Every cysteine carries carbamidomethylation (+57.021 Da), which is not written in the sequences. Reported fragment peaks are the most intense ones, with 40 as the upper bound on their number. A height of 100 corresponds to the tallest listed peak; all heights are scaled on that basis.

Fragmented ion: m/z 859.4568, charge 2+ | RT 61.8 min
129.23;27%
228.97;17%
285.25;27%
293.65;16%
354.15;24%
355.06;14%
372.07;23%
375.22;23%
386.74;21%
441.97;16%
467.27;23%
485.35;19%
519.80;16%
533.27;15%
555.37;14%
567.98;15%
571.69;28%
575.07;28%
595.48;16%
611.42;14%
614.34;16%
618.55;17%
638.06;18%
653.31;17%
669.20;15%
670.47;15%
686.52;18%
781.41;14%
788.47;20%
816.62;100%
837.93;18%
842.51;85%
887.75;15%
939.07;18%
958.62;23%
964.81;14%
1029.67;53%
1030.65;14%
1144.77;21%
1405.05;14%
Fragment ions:
788.47: y7
887.75: y8
958.62: y9
1029.67: y10
1030.65: y10+i
1144.77: y11
Best hit: KAGGPYDAAVALGCVIR
Match confidence: high, 90%
Not ruled out: none found
Mods: only the fixed ones; Chemical formula: C75H124N22O22S; Theoretical neutral mass: 1716.8981 Da; Intensity explained: 16%; Backbone bonds with an ion: 5 of 16; Source protein: 6,7-dimethyl-8-ribityllumazine synthase (ribH, A9VYV8); Position in protein: 81-97; Order not shown by the fragments: K1-Y6, A11-R17

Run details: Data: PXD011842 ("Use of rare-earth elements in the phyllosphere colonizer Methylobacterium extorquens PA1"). Taxon: Methylorubrum extorquens PA1. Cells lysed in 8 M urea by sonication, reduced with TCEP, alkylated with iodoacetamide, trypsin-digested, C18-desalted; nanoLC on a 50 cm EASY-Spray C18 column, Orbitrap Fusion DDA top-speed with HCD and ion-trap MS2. Conditions of this sample: strain: PA1; material: bacterial cells. The digestion used trypsin. Fragmentation was carried out by HCD, with Orbitrap Fusion as the instrument. Fragments were measured at unit resolution, so match them within 0.5 m/z.